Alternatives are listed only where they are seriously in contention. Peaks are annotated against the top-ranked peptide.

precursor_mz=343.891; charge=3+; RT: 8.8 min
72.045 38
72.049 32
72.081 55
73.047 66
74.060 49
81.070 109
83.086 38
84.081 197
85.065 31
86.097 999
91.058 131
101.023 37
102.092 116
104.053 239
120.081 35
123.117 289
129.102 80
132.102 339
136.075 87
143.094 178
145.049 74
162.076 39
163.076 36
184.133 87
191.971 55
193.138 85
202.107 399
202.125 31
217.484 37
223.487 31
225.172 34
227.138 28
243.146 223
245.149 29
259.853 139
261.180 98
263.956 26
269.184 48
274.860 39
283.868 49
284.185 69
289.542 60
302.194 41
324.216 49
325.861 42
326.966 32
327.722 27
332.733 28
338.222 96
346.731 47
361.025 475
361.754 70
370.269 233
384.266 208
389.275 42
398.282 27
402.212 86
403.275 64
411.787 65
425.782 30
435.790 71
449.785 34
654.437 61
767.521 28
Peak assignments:
| m/z | ion |
|---|---|
| 132.102 | y1 +L |
| 398.282 | b3 +KRL |
| 654.437 | b6 +KGA |
| 327.722 | b6++ |
| 767.521 | b7 +L |
| 384.266 | b7++ |
| 449.785 | b8++ +M |
| 84.081 | Imm-K-NH3 |
| 86.097 | Imm-L/I |
| 104.053 | Imm-M |
Call: KRLKGALML
Match probability: 98%
Mods: none | Calculated monoisotopic mass: 1028.6529 Da | Intensity explained: 32% | Backbone bonds with an ion: 4 of 8 | Protein: Apoptotic chromatin condensation inducer in the nucleus (ACIN1, Q9UKV3) | Protein's organism: Homo sapiens

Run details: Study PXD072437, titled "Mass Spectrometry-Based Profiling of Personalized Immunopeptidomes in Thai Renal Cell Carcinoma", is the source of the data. Sample species: Homo sapiens. Undigested sample; no protease applied. MS used: Q Exactive HF.